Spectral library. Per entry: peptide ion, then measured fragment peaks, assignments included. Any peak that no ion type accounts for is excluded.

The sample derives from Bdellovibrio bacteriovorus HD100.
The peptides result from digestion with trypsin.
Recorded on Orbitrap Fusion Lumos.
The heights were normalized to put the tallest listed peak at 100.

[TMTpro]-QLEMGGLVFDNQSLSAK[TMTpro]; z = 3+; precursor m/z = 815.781
mass=120.08, height=9 "F immonium"
mass=243.11, height=6 "NQ internal"
mass=263.10, height=4 "FD internal"
mass=305.21, height=5 "intact tag"
mass=358.13, height=4 "DNQ internal"
mass=377.14, height=6 "FDN internal"
mass=433.27, height=17 "b1"
mass=451.32, height=57 "y1"
mass=505.20, height=6 "FDNQ internal"
mass=522.36, height=48 "y2"
mass=546.36, height=14 "b2"
mass=609.39, height=93 "y3"
mass=675.40, height=39 "b3"
mass=722.47, height=38 "y4"
mass=806.44, height=21 "b4"
mass=809.50, height=44 "y5"
mass=863.46, height=14 "b5"
mass=920.48, height=100 "b6"
mass=937.56, height=5 "y6"
mass=1005.57, height=15 "a7"
mass=1033.56, height=82 "b7"
mass=1104.64, height=5 "a8"
mass=1132.63, height=58 "b8"
mass=1166.63, height=5 "y8"
mass=1279.70, height=11 "b9"
mass=1313.70, height=5 "y9"
mass=1394.73, height=11 "b10"
mass=1508.77, height=4 "b11"
Match probability: 99%

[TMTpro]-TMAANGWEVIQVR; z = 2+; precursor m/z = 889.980
mass=305.21, height=33 "intact tag"
mass=406.26, height=100 "b1"
mass=515.33, height=29 "y4"
mass=537.30, height=57 "b2"
mass=580.34, height=26 "a3"
mass=608.34, height=75 "b3"
mass=614.39, height=93 "y5"
mass=679.38, height=57 "b4"
mass=743.44, height=26 "y6"
mass=793.42, height=49 "b5"
mass=850.44, height=88 "b6"
mass=880.97, height=48 "parent-H2O^2"
mass=881.46, height=71 "parent-NH3^2"
mass=986.53, height=44 "y8"
mass=1036.51, height=33 "b7"
mass=1100.58, height=67 "y9"
mass=1165.56, height=86 "b8"
mass=1171.62, height=64 "y10"
mass=1242.65, height=90 "y11"
mass=1264.63, height=50 "b9"
mass=1373.70, height=96 "y12"
Match probability: 99%

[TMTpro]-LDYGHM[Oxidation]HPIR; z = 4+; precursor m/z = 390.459
mass=110.07, height=54 "H immonium"
mass=136.08, height=89 "Y immonium"
mass=175.12, height=64 "y1"
mass=193.13, height=47 "y3^2"
mass=288.20, height=36 "y2"
mass=305.21, height=95 "intact tag"
mass=358.15, height=14 "YGH internal"
mass=368.23, height=18 "y3-NH3"
mass=371.71, height=32 "y6-CH4SO^2"
mass=385.26, height=94 "y3"
mass=400.22, height=36 "y7-CH4SO^2"
mass=403.71, height=16 "y6^2"
mass=418.30, height=66 "b1"
mass=432.22, height=16 "y7^2"
mass=522.31, height=67 "y4"
mass=533.33, height=100 "b2"
mass=605.35, height=70 "y5-CH4SO"
mass=669.35, height=19 "y5"
mass=753.41, height=13 "b4"
Match probability: 99%

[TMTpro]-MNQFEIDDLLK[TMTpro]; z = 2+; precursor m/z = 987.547
mass=305.21, height=33 "intact tag"
mass=408.26, height=35 "a1"
mass=436.25, height=70 "b1"
mass=451.32, height=100 "y1"
mass=550.30, height=45 "b2"
mass=564.40, height=61 "y2"
mass=650.36, height=19 "a3"
mass=677.48, height=82 "y3"
mass=678.36, height=45 "b3"
mass=792.51, height=51 "y4"
mass=797.43, height=16 "a4"
mass=825.42, height=57 "b4"
mass=907.54, height=52 "y5"
mass=926.47, height=16 "a5"
mass=954.46, height=94 "b5"
mass=978.54, height=25 "parent-H2O^2"
mass=1020.62, height=40 "y6"
mass=1067.55, height=34 "b6"
mass=1182.58, height=50 "b7"
mass=1296.74, height=24 "y8"
mass=1297.60, height=82 "b8"
mass=1410.69, height=45 "b9"
mass=1523.78, height=46 "b10"
mass=1538.84, height=21 "y10"
Match probability: 99%

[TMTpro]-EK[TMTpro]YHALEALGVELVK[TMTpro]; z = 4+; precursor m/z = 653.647
mass=110.07, height=26 "H immonium"
mass=305.21, height=9 "intact tag"
mass=389.56, height=31 "b4^3"
mass=413.24, height=44 "b5^3"
mass=450.94, height=15 "b6^3"
mass=451.32, height=100 "y1"
mass=493.95, height=57 "b7^3"
mass=515.31, height=24 "b3^2"
mass=517.63, height=53 "b8^3"
mass=550.39, height=56 "y2"
mass=574.33, height=39 "b10^3"
mass=583.84, height=25 "b4^2"
mass=619.36, height=16 "b5^2"
mass=663.47, height=30 "y3"
mass=675.90, height=12 "b6^2"
mass=676.41, height=13 "b6^2 isotope"
mass=740.43, height=18 "b7^2"
mass=740.93, height=27 "b7^2 isotope"
mass=775.94, height=33 "b8^2"
mass=792.52, height=11 "y4"
mass=832.49, height=13 "b9^2"
mass=861.00, height=31 "b10^2"
mass=948.61, height=9 "y6"
Match probability: 99%